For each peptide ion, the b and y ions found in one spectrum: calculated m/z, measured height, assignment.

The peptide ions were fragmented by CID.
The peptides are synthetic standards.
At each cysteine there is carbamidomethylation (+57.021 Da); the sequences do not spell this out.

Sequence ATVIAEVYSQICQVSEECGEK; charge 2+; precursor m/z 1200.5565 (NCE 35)
(333.177,1) <y(3)+>
(385.245,13) <b(4)+>
(456.282,14) <b(5)+>
(493.208,117) <y(4)+>
(585.324,32) <b(6)+>
(613.245,11) <y(10)++>
(622.250,183) <y(5)+>
(684.393,64) <b(7)+>
(751.293,168) <y(6)+>
(777.332,4) <y(13)++>
(838.325,999) <y(7)+>
(847.456,98) <b(8)+>
(858.864,7) <y(14)++>
(908.398,7) <y(15)++>
(934.488,54) <b(9)+>
(937.393,263) <y(8)+>
(972.919,16) <y(16)++>
(1008.438,23) <y(17)++>
(1062.547,134) <b(10)+>
(1064.980,31) <y(18)++>
(1065.452,205) <y(9)+>
(1114.514,18) <y(19)++>
(1165.038,22) <y(20)++>
(1175.631,440) <b(11)+>
(1225.482,782) <y(10)+>
(1335.661,87) <b(12)+>
(1338.566,439) <y(11)+>
(1463.720,118) <b(13)+>
(1466.625,238) <y(12)+>
(1553.657,544) <y(13)+>
(1562.788,611) <b(14)+>
(1649.820,85) <b(15)+>
(1716.720,339) <y(14)+>
(1778.863,75) <b(16)+>
(1815.789,71) <y(15)+>
(1907.906,73) <b(17)+>
(1944.831,40) <y(16)+>

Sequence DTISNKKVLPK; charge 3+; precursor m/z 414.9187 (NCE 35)
(122.586,1) <y(2)++>
(147.113,10) <y(1)+>
(179.128,1) <y(3)++>
(217.082,96) <b(2)+>
(244.166,46) <y(2)+>
(292.710,17) <y(5)++>
(330.166,10) <b(3)+>
(330.172,10) <b(6)++>
(357.250,40) <y(3)+>
(394.219,32) <b(7)++>
(413.779,1) <y(7)++>
(417.198,2) <b(4)+>
(443.753,10) <b(8)++>
(456.318,42) <y(4)+>
(457.295,537) <y(8)++>
(500.295,22) <b(9)++>
(513.837,999) <y(9)++>
(548.822,40) <b(10)++>
(564.361,25) <y(10)++>
(584.413,18) <y(5)+>
(659.336,1) <b(6)+>
(712.508,4) <y(6)+>
(787.431,3) <b(7)+>
(826.551,2) <y(7)+>
(886.499,1) <b(8)+>
(913.583,1) <y(8)+>
(999.583,2) <b(9)+>
(1026.667,1) <y(9)+>

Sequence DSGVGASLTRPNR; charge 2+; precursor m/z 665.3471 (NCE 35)
(203.066,1) <b(2)+>
(260.088,5) <b(3)+>
(289.162,1) <y(2)+>
(359.156,3) <b(4)+>
(378.727,3) <y(6)++>
(386.215,40) <y(3)+>
(416.178,3) <b(5)+>
(422.243,5) <y(7)++>
(457.762,2) <y(8)++>
(472.743,1) <b(10)++>
(486.273,12) <y(9)++>
(487.215,5) <b(6)+>
(521.270,1) <b(11)++>
(535.807,9) <y(10)++>
(542.316,3) <y(4)+>
(564.318,23) <y(11)++>
(574.247,3) <b(7)+>
(578.291,2) <b(12)++>
(607.834,999) <y(12)++>
(643.363,27) <y(5)+>
(687.331,4) <b(8)+>
(756.448,2) <y(6)+>
(788.378,2) <b(9)+>
(843.480,6) <y(7)+>
(914.517,1) <y(8)+>
(944.480,39) <b(10)+>
(971.538,7) <y(9)+>
(1041.532,3) <b(11)+>
(1070.607,1) <y(10)+>
(1127.628,3) <y(11)+>
(1155.575,26) <b(12)+>

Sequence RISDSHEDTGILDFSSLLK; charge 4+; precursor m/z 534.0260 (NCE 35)
(179.116,1) <b(3)++>
(187.144,5) <y(3)++>
(260.197,20) <y(2)+>
(270.192,5) <b(2)+>
(274.176,7) <y(5)++>
(280.145,2) <b(5)++>
(314.142,5) <b(8)+++>
(347.710,100) <y(6)++>
(347.825,100) <b(9)+++>
(348.675,13) <b(6)++>
(357.224,3) <b(3)+>
(373.281,16) <y(3)+>
(404.527,40) <b(11)+++>
(405.224,126) <y(7)++>
(413.196,12) <b(7)++>
(442.221,346) <b(12)+++>
(460.313,95) <y(4)+>
(461.766,264) <y(8)++>
(472.251,35) <b(4)+>
(480.564,107) <b(13)+++>
(518.308,43) <y(9)++>
(521.233,38) <b(9)++>
(525.607,137) <y(14)+++>
(529.586,5) <b(14)+++>
(547.345,220) <y(5)+>
(549.744,235) <b(10)++>
(554.618,83) <y(15)+++>
(558.597,115) <b(15)+++>
(587.608,18) <b(16)+++>
(592.960,40) <y(16)+++>
(597.342,16) <y(11)++>
(606.286,999) <b(11)++>
(625.302,27) <b(17)+++>
(659.665,13) <y(18)+++>
(662.828,202) <b(12)++>
(662.997,202) <b(18)+++>
(694.413,287) <y(6)+>
(696.342,30) <b(6)+>
(720.342,477) <b(13)++>
(793.876,17) <b(14)++>
(809.440,350) <y(7)+>
(825.385,6) <b(7)+>
(831.423,3) <y(15)++>
(837.392,9) <b(15)++>
(880.908,7) <b(16)++>
(888.936,2) <y(16)++>
(922.524,33) <y(8)+>
(932.452,1) <y(17)++>
(937.450,38) <b(17)++>
(940.412,2) <b(8)+>
(1041.460,1) <b(9)+>
(1092.630,1) <y(10)+>
(1098.481,2) <b(10)+>

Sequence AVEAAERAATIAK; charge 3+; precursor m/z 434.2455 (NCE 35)
(147.113,2) <y(1)+>
(166.121,4) <y(3)++>
(171.113,72) <b(2)+>
(218.150,6) <y(2)+>
(252.163,1) <y(5)++>
(300.155,11) <b(3)+>
(331.234,2) <y(3)+>
(364.190,7) <b(7)++>
(365.732,14) <y(7)++>
(371.193,12) <b(4)+>
(399.709,6) <b(8)++>
(430.253,1) <y(8)++>
(442.230,2) <b(5)+>
(465.772,36) <y(9)++>
(485.751,2) <b(10)++>
(501.291,77) <y(10)++>
(503.319,6) <y(5)+>
(542.293,3) <b(11)++>
(565.812,999) <y(11)++>
(571.272,2) <b(6)+>
(574.356,6) <y(6)+>
(577.812,2) <b(12)++>
(615.346,16) <y(12)++>
(727.373,1) <b(7)+>
(730.457,1) <y(7)+>
(798.410,1) <b(8)+>
(859.500,1) <y(8)+>
(869.448,1) <b(9)+>
(970.495,1) <b(10)+>
(1001.574,1) <y(10)+>

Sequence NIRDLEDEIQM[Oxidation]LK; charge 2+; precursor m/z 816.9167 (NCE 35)
(228.134,2) <b(2)+>
(260.197,50) <y(2)+>
(371.198,19) <b(6)++>
(384.235,66) <b(3)+>
(389.212,32) <y(6)++>
(407.232,101) <y(3)+>
(428.712,13) <b(7)++>
(493.233,42) <b(8)++>
(499.262,164) <b(4)+>
(511.247,6) <y(8)++>
(535.291,75) <y(4)+>
(549.775,67) <b(9)++>
(567.789,31) <y(9)++>
(612.346,80) <b(5)+>
(613.804,104) <b(10)++>
(625.303,5) <y(10)++>
(648.375,165) <y(5)+>
(687.322,313) <b(11)++>
(703.353,84) <y(11)++>
(741.389,385) <b(6)+>
(743.864,46) <b(12)++>
(759.895,121) <y(12)++>
(777.417,590) <y(6)+>
(856.416,999) <b(7)+>
(892.444,208) <y(7)+>
(985.458,519) <b(8)+>
(1021.487,59) <y(8)+>
(1098.543,493) <b(9)+>
(1134.571,125) <y(9)+>
(1226.601,408) <b(10)+>
(1249.598,76) <y(10)+>
(1373.637,180) <b(11)+>
(1405.699,23) <y(11)+>
(1486.721,160) <b(12)+>